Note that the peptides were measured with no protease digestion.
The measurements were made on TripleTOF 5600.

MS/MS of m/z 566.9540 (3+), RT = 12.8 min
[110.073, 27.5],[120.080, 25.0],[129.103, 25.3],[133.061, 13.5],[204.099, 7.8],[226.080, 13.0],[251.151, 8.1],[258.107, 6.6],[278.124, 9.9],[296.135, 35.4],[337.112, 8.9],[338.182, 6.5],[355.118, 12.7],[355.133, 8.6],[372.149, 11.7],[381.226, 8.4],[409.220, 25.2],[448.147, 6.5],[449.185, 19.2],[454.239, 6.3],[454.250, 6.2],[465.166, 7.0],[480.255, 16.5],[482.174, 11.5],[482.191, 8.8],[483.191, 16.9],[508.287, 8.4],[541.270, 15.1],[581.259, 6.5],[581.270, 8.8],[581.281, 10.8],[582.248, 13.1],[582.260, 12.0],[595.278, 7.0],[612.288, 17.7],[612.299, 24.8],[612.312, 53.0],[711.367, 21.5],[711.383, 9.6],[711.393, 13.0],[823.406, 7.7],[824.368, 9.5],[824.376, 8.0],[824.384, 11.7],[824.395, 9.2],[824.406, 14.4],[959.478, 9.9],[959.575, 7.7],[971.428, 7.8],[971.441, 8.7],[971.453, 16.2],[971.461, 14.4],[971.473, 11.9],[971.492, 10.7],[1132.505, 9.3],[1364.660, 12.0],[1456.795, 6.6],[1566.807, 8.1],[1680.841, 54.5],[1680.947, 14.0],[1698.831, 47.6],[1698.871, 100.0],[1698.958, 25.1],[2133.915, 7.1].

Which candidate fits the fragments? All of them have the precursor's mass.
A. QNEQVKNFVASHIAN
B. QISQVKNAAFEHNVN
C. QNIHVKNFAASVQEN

Option A.

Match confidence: 0.99
Annotation:
m/z 110.073: Imm-H
m/z 120.080: Imm-F
m/z 133.061: y1
m/z 204.099: y2
m/z 226.080: b2-NH3
m/z 278.124: int ASH-H2O
m/z 296.135: int ASH
m/z 338.182: int SHI
m/z 355.118: b3-NH3
m/z 372.149: b3
m/z 409.220: int ASHI
m/z 454.239: y4
m/z 482.191: b4-H2O
m/z 483.191: b4-NH3
m/z 541.270: y5
m/z 581.270: b5-H2O
m/z 582.248: b5-NH3
m/z 595.278: y6-NH3
m/z 612.312: y6
m/z 711.383: y7
m/z 823.406: b7-H2O
m/z 824.395: b7-NH3
m/z 971.461: b8-NH3
m/z 1364.660: b12-H2O
m/z 1566.807: b14
m/z 1698.871: prec